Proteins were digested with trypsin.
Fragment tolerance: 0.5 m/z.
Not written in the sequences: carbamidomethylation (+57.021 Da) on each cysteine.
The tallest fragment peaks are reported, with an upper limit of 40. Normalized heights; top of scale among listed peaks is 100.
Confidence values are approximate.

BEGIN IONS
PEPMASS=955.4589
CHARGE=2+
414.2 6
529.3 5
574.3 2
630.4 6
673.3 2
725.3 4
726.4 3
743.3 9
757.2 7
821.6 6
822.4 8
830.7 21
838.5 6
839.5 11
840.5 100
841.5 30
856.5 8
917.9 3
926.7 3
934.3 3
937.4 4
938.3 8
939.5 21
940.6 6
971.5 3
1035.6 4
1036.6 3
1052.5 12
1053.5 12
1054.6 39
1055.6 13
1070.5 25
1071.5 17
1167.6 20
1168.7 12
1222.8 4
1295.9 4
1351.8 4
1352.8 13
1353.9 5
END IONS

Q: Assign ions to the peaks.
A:
414.2,y4
529.3,y5
630.4,y6
725.3,b6-H2O
743.3,b6
822.4,y8-H2O
830.7,y15++
838.5,b7-H2O
840.5,y8
841.5,y8 13C
856.5,b7
939.5,y9
940.6,y9 13C
971.5,b8
1052.5,b9-H2O
1053.5,b9-NH3
1054.6,y10
1055.6,y10 13C
1070.5,b9
1071.5,b9 13C
1167.6,y11 or b10
1295.9,y12
1352.8,y13
1353.9,y13 13C

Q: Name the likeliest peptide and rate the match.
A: SYFCGQLDVPLTDTGTK[Label:13C(6)15N(2)] (0.99)

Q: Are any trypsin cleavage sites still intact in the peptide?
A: Zero missed sites.

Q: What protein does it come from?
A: phosphoglycerate mutase (2,3-diphosphoglycerate-dependent) (NWMN_0367, A0A0H3K6X8), residues 22 to 38.

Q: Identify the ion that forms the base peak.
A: It is y8 at m/z 840.5: the last 8 residues (PLTDTGTK), charge 1+.